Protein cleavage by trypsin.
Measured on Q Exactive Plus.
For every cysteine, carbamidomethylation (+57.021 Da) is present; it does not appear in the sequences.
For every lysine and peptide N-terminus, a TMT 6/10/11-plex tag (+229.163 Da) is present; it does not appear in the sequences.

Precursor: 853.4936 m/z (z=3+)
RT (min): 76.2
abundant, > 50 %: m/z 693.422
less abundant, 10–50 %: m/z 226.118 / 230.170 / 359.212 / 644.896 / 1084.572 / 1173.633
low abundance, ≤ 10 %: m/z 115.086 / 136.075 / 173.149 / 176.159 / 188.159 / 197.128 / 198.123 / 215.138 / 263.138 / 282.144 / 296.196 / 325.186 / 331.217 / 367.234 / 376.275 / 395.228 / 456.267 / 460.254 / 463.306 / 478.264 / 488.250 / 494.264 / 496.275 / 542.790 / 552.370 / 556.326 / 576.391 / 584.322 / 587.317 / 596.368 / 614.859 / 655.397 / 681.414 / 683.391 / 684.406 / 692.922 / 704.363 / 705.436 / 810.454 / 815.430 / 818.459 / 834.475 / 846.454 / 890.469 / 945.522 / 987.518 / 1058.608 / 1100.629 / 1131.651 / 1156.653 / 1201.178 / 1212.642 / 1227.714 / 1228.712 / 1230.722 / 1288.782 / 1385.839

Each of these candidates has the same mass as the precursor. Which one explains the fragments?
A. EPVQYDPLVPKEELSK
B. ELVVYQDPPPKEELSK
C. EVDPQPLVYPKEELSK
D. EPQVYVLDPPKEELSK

EPQVYVLDPPKEELSK, option D.

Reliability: high, 99%
Fragment assignments:
| m/z | ion |
|---|---|
| 136.075 | imm. Y |
| 198.123 | internal PQ-CO |
| 226.118 | internal PQ |
| 230.170 | tag ion |
| 263.138 | internal VY |
| 325.186 | internal PQV |
| 331.217 | a_1 |
| 359.212 | b_1 |
| 376.275 | y_1 |
| 456.267 | b_2 |
| 463.306 | y_2 |
| 488.250 | internal PQVY |
| 552.370 | internal PPK |
| 556.326 | a_3 |
| 576.391 | y_3 |
| 584.322 | b_3 |
| 587.317 | internal PQVYV |
| 596.368 | y_6²⁺ |
| 644.896 | y_7²⁺ |
| 655.397 | a_4 |
| 681.414 | internal PPKE |
| 683.391 | b_4 |
| 693.422 | y_8²⁺ |
| 705.436 | y_4 |
| 810.454 | internal PPKEE |
| 818.459 | a_5 |
| 834.475 | y_5 |
| 846.454 | b_5 |
| 945.522 | b_6 |
| 1058.608 | b_7 |
| 1100.629 | y_15²⁺ |
| 1173.633 | b_8 |
| 1288.782 | y_7 |
| 1385.839 | y_8 |